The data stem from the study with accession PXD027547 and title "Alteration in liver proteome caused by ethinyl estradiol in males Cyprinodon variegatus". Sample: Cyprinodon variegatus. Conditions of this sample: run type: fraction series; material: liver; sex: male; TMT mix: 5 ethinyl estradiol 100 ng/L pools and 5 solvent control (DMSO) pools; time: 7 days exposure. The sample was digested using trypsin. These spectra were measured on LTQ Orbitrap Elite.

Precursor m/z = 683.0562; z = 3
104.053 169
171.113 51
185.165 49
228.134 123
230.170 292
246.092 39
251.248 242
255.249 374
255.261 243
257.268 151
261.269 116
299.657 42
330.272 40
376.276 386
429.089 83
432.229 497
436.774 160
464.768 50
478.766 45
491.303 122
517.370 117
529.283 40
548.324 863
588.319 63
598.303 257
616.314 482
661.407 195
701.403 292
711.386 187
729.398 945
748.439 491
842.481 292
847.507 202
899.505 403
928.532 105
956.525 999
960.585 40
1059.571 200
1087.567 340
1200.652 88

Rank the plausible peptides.
(+229.16)-SDPSILGGMIVSIGDK(+229.16) - almost certain, 99%

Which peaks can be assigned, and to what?
y_1 (376.276), y_2 (491.303), y_3 (548.324), y_4 (661.407), y_5 (748.439), y_6 (847.507), y_7 (960.585), b_2 (432.229), b_3 (529.283), b_4 (616.314), b_5 (729.398), b_6 (842.481), b_7 (899.505), b_8 (956.525), b_9 (1087.567), b_10 (1200.652), b_4-18 (598.303), b_5-18 (711.386), a_4 (588.319), a_5 (701.403), a_8 (928.532), a_9 (1059.571), LG internal (171.113), LGG internal (228.134), GGM internal (246.092), M immonium (104.053), intact tag (230.170)

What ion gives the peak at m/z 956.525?
The m/z 956.525 peak is b_8, meaning the first 8 residues (SDPSILGG), charge 1+.